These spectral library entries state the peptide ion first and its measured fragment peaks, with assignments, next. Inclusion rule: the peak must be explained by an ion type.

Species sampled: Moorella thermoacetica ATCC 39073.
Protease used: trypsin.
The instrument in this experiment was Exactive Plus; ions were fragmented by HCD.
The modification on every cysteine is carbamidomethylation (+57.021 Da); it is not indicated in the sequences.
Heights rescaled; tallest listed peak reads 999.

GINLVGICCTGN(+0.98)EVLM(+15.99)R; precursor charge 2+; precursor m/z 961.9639
mz 133.0425 | y 58 | ann C(cam) immonium
mz 143.1178 | y 240 | ann a2
mz 171.1127 | y 227 | ann b2
mz 175.1188 | y 324 | ann y1
mz 185.1644 | y 71 | ann int LV-CO
mz 200.1393 | y 149 | ann int IN-CO
mz 213.1592 | y 57 | ann int LV
mz 228.1339 | y 223 | ann int IN
mz 285.1554 | y 999 | ann b3
mz 327.2016 | y 136 | ann int NLV
mz 370.2444 | y 311 | ann a4
mz 384.2228 | y 160 | ann int NLVG
mz 398.2400 | y 486 | ann b4
mz 435.2372 | y 95 | ann y3
mz 469.3144 | y 97 | ann a5
mz 470.3094 | y 62 | ann y4-CH4SO
mz 480.2837 | y 88 | ann b5-NH3
mz 497.3115 | y 97 | ann b5
mz 534.3033 | y 66 | ann y4
mz 537.3043 | y 108 | ann b6-NH3
mz 554.3279 | y 95 | ann b6
mz 599.3506 | y 287 | ann y5-CH4SO
mz 663.3478 | y 327 | ann y5
mz 714.3724 | y 59 | ann y6-CH4SO
mz 771.3948 | y 61 | ann y7-CH4SO
mz 778.3725 | y 67 | ann y6
mz 835.3957 | y 107 | ann y7
mz 936.4457 | y 111 | ann y8
mz 1032.4773 | y 105 | ann y9-CH4SO
mz 1096.4824 | y 179 | ann y9
mz 1192.5052 | y 350 | ann y10-CH4SO
mz 1239.4849 | y 74 | ann y10-NH3
mz 1256.5066 | y 419 | ann y10
mz 1362.6139 | y 843 | ann y12-CH4SO
mz 1369.5907 | y 110 | ann y11
mz 1426.6088 | y 699 | ann y12
mz 1461.6812 | y 188 | ann y13-CH4SO
mz 1525.6794 | y 181 | ann y13
Conf.: 0.99